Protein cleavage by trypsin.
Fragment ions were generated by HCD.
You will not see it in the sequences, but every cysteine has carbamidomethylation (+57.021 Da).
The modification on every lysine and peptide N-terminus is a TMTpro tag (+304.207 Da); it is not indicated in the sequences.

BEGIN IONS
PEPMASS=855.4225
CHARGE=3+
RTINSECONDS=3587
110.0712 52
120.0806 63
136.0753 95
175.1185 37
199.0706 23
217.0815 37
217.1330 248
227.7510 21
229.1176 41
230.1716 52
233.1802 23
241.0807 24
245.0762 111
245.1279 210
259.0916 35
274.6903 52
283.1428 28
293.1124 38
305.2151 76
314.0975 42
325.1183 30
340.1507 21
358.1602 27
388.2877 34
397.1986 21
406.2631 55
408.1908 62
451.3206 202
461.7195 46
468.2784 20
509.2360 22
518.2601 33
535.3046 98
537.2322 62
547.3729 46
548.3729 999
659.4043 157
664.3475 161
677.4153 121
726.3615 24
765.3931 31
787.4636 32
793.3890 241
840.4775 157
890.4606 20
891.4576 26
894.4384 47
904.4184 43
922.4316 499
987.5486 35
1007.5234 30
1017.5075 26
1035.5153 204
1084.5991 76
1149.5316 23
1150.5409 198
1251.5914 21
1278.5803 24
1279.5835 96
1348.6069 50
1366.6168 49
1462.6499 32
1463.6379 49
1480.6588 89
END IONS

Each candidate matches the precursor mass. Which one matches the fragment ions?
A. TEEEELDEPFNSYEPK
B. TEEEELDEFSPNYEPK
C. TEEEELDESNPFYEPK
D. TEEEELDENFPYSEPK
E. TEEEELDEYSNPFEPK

Choice C, TEEEELDESNPFYEPK.

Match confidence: 0.99
Identified fragments: 451.32 (y1), 548.37 (y2), 274.69 (y2++), 677.42 (y3), 840.48 (y4), 987.55 (y5), 1084.60 (y6), 406.26 (b1), 535.30 (b2), 664.35 (b3), 793.39 (b4), 922.43 (b5), 1035.52 (b6), 1150.54 (b7), 1279.58 (b8), 1366.62 (b9), 1480.66 (b10), 659.40 (y3-H2O), 904.42 (b5-H2O), 1017.51 (b6-H2O), 1348.61 (b9-H2O), 1462.65 (b10-H2O), 1463.64 (b10-NH3), 765.39 (a4), 894.44 (a5), 1007.52 (a6), 1251.59 (a8), 199.07 (int ES-H2O), 217.08 (int ES), 217.13 (int PF-CO), 229.12 (int LD), 241.08 (int EE-H2O), 245.08 (int DE), 245.13 (int PF), 259.09 (int EE), 293.11 (int YE), 340.15 (int ELD-H2O), 358.16 (int ELD), 408.19 (int PFY), 537.23 (int PFYE), 120.08 (immonium F), 136.08 (immonium Y), 305.22 (cleaved tag)